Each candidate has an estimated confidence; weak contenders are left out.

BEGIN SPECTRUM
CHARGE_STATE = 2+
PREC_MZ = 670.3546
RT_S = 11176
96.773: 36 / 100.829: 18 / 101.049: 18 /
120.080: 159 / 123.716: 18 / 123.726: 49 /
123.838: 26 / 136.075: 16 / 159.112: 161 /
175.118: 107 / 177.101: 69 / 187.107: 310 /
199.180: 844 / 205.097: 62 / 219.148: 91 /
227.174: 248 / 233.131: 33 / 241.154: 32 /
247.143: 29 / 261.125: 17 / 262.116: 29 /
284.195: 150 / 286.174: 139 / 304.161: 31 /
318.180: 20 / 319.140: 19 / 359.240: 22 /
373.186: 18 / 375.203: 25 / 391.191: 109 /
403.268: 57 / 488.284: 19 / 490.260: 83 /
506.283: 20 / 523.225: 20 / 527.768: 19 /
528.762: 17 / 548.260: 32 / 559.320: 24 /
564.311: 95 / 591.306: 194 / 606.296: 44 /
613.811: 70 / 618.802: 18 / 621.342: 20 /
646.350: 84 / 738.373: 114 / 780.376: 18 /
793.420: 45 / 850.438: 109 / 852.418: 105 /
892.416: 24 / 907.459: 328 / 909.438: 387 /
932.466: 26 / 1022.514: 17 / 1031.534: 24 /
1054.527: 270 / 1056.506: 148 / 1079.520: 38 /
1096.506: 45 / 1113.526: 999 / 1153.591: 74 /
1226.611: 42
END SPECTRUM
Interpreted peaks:
175.118 y1 +R
359.240 y3 +AL
488.284 y4 +E
559.320 y5 +A
646.350 y6 +S
793.420 y7 +F
850.438 y8 +G
907.459 y9 +G
1054.527 y10 +F
527.768 y10 2+
1153.591 y11 +V
187.107 b2 +SV
286.174 b3 +V
490.260 b5 +FG
852.418 b9
159.112 a2
262.116 FGG internal
120.080 Imm-F
Proposed sequence: SVVFGGFSAEALR, probability 99%
Chemical formula: C61H94N16O18 | Theoretical neutral mass: 1338.6932 Da | Intensity explained: 32% | Observed mass: 1338.695 Da | Specificity: one end was not made by the enzyme

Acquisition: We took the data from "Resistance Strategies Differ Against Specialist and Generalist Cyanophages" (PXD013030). Cleaved with trypsin. Run on Q Exactive, fragmented with HCD.